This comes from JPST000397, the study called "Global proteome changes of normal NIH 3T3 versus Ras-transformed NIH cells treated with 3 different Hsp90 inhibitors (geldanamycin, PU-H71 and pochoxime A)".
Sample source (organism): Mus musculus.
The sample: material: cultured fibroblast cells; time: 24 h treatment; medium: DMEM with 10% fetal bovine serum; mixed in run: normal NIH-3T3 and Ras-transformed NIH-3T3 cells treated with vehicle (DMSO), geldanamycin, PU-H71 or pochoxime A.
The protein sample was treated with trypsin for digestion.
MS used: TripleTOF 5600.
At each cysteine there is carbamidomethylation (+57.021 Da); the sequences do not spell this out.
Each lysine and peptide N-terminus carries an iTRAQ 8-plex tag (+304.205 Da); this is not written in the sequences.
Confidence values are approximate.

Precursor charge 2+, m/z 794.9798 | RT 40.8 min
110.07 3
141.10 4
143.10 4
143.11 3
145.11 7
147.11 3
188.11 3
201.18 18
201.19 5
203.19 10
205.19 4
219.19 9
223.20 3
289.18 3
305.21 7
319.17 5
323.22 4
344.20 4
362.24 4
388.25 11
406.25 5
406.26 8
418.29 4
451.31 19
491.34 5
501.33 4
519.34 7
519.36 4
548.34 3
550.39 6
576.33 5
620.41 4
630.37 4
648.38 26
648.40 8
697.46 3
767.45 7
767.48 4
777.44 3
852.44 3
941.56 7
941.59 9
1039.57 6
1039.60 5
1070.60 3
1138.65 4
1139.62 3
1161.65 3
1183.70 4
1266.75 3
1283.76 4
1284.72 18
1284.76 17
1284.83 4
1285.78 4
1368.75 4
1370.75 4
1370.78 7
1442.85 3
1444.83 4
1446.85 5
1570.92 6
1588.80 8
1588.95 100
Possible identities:
  TLEFPFVK [very strong, 99%]
Elemental formula: C63[13C]14H121N15[15N]2O18
Precursor mass error: -2.2 ppm
Cleavages seen: 6 of 7
Protein: Structural maintenance of chromosomes flexible hinge domain-containing protein 1 (Smchd1, Q6P5D8)
Species: Mus musculus
Measured neutral mass: 1587.945 Da
Order not fixed by the main ion series: F4-P5
Ion assignments: {"int. PFV": 344.20, "b1": 406.26, "y1": 451.31, "a2": 491.34, "b2-H2O": 501.33, "b2": 519.34, "y2": 550.39, "b3-H2O": 630.37, "b3": 648.38, "y3": 697.46, "b4-H2O": 777.44, "y5": 941.59, "b6": 1039.57, "b7": 1138.65, "y7": 1183.70, "precursor": 1588.95}